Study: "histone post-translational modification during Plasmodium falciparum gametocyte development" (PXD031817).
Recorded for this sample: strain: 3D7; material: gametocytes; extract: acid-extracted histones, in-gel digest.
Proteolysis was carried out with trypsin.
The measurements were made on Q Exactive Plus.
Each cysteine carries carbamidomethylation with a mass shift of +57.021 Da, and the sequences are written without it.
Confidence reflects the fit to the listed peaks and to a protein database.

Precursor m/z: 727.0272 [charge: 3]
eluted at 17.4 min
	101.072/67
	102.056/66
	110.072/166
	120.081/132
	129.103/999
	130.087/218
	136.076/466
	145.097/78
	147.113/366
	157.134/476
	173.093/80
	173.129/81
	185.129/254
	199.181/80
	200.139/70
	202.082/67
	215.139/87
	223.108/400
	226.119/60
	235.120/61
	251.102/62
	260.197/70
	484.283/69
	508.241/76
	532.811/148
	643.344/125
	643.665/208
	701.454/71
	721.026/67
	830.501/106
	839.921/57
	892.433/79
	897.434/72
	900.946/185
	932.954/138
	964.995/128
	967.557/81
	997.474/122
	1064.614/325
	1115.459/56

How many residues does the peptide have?
Number of residues: 18.

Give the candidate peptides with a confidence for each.
SYKEENSNYPHELLNTIK
P(correct): 99%

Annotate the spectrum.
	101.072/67 [?]
	102.056/66 [imm E]
	110.072/166 [imm H]
	120.081/132 [?]
	129.103/999 [y1-H2O]
	130.087/218 [y1-NH3]
	136.076/466 [imm Y]
	145.097/78 [?]
	147.113/366 [y1]
	157.134/476 [?]
	173.093/80 [?]
	173.129/81 [?]
	185.129/254 [?]
	199.181/80 [?]
	200.139/70 [?]
	202.082/67 [NS internal]
	215.139/87 [TI internal]
	223.108/400 [a2]
	226.119/60 [?]
	235.120/61 [PH internal]
	251.102/62 [b2]
	260.197/70 [y2]
	484.283/69 [y8++]
	508.241/76 [b4]
	532.811/148 [y9++]
	643.344/125 [?]
	643.665/208 [y16+++]
	701.454/71 [y6]
	721.026/67 [precursor-H2O+++]
	830.501/106 [y7]
	839.921/57 [?]
	892.433/79 [y15-NH3++]
	897.434/72 [?]
	900.946/185 [y15++]
	932.954/138 [?]
	964.995/128 [y16++]
	967.557/81 [y8]
	997.474/122 [?]
	1064.614/325 [y9]
	1115.459/56 [b9]